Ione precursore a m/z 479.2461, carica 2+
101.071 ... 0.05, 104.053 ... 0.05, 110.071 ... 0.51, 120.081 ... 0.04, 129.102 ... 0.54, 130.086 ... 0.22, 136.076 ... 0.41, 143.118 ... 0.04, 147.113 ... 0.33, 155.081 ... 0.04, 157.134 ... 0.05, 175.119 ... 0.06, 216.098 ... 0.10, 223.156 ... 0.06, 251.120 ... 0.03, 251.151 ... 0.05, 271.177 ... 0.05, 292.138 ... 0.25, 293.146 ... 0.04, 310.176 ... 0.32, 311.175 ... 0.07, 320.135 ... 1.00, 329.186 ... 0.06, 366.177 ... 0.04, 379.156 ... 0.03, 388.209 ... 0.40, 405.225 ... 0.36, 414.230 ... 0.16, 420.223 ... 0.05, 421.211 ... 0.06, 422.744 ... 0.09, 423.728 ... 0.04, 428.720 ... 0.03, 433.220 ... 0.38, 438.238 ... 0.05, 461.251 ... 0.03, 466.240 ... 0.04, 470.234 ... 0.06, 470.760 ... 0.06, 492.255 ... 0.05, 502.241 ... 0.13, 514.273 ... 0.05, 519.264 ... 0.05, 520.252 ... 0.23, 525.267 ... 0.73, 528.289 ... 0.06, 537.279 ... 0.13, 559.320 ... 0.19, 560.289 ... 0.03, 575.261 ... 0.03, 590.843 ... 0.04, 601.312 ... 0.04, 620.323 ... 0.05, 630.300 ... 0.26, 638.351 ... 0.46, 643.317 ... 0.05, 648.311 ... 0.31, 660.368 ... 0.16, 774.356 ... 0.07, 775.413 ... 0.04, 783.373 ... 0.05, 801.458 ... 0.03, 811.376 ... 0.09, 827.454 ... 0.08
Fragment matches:
y1+ +K	147.113
y2+ +Y	310.176
y3+ +Q	438.238
y4+ +S	525.267
y5+ +I	638.351
y6+ +H	775.413
y6++	388.209
y7++ +A	423.728
b3+ +[Gln->pyro-Glu]-QAH	320.135
b4+ +I	433.220
b5+ +S	520.252
b6+ +Q	648.311
b7+ +Y	811.376
y1-H2O+	129.102
y1-NH3+	130.086
y2-NH3+	293.146
y3-H2O+	420.223
y3-NH3+	421.211
b5-H2O+	502.241
b6-H2O+	630.300
a2+	155.081
a3+	292.138
a4+	405.225
a5+	492.255
p-H2O++	470.234
internal SQ	216.098
internal HI-CO	223.156
internal HI	251.151
internal HISQ	466.240
Imm-Q	101.071
Imm-H	110.071
Imm-Y	136.076
Proposed peptide: [Gln->pyro-Glu]-QAHISQYK
Probability correct: 0.99
Could also be: nothing close
Modifications: cyclisation to pyroglutamate on the N-terminus | Molecular formula: C43H64N12O13 | Calculated monoisotopic mass: 956.4716 Da | Precursor error: +6.3 ppm | Intensity explained: 79% | Backbone bonds with an ion: 7 of 7 | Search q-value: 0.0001 | Protein match: Glycosyl hydrolase (Amuc_1120, B2UR61) | Position in protein: 296-303 | Taxon: Akkermansia muciniphila | Precursor neutral mass: 956.478 Da | Order taken from the database: none

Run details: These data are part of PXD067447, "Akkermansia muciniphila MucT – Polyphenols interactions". Sample: Akkermansia muciniphila ATCC BAA-835. Sample conditions: strain: MucT (ATCC BAA-835); material: cells; medium: basal medium; treatment: vehicle control; time: 12 h. Cleaved with trypsin. MS/MS on Orbitrap Exploris 480, fragmentation by HCD.